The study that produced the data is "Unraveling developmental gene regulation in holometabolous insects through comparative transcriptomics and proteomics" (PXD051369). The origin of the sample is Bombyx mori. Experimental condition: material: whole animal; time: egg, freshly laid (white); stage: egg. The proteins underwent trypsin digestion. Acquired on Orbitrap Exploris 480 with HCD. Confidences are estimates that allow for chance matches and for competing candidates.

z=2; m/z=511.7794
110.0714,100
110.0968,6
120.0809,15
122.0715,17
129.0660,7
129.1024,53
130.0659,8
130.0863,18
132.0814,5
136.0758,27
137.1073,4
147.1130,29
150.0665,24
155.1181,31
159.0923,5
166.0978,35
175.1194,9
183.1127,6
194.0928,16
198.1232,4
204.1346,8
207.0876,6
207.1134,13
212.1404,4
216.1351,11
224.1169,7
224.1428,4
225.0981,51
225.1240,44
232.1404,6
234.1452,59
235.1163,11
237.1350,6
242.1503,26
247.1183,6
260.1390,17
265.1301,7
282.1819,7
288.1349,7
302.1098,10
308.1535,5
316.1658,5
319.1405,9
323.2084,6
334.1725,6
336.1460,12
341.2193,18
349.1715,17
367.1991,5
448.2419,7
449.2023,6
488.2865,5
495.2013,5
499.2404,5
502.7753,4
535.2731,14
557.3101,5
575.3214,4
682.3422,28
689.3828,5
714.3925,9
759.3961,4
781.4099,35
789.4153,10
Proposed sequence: (+26)-SKVFSVDSK (good, 85%)
Cleavages seen: 7 of 8
Order taken from the database: S1-K2
Assigned peaks:
147.1130 y1
234.1452 y2
349.1715 y3
448.2419 y4
535.2731 y5
682.3422 y6
781.4099 y7
242.1503 b2
341.2193 b3
488.2865 b4
575.3214 b5
789.4153 b7
129.1024 y1-H2O
130.0863 y1-NH3
216.1351 y2-H2O
224.1428 b2-H2O
225.1240 b2-NH3
323.2084 b3-H2O
557.3101 b5-H2O
502.7753 precursor-H2O²⁺
449.2023 FSVD internal
120.0809 F immonium